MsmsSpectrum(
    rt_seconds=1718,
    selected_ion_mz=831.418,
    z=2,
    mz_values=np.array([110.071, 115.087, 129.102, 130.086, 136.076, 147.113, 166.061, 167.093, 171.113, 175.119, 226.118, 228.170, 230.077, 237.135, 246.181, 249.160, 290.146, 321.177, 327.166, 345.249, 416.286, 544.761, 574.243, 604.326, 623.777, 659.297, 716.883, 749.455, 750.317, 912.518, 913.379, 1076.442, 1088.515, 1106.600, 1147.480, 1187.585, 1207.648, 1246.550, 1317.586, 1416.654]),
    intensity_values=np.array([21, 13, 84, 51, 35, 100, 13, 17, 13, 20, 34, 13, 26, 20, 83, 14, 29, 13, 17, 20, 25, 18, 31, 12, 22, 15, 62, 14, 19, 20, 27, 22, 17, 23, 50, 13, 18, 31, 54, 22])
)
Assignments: [(110.071, "imm H"), (129.102, "y1-H2O+"), (130.086, "y1-NH3+"), (136.076, "imm Y"), (147.113, "y1+"), (171.113, "int AV"), (226.118, "int PQ"), (228.170, "y2-H2O+"), (230.077, "b2+"), (246.181, "y2+"), (327.166, "int PQT"), (345.249, "y3+"), (416.286, "y4+"), (574.243, "b9++"), (604.326, "y10++"), (623.777, "b10++"), (659.297, "b11++"), (716.883, "y12++"), (749.455, "y7+"), (750.317, "b6+"), (912.518, "y8+"), (913.379, "b7+"), (1076.442, "b8+"), (1106.600, "y9+"), (1147.480, "b9+"), (1207.648, "y10+"), (1246.550, "b10+"), (1317.586, "b11+"), (1416.654, "b12+")]
Leading candidate: DNPQTH[Carbamidomethyl]YYAVAVVK
Estimated confidence: 0.90
Chemical formula: C75H112N20O23; Theoretical neutral mass: 1660.8209 Da; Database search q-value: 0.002; Organism: Bos taurus; Residues the ladder does not order: D1-N2, P3-Q4

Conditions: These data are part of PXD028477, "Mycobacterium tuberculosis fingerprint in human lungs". Species in the dataset: Homo sapiens and Mycobacterium tuberculosis H37Rv. Recorded for this sample: material: exhaled breath condensate; extract: total protein, trypsin digest. Digest: trypsin. The experiment used Q Exactive HF-X as its mass spectrometer.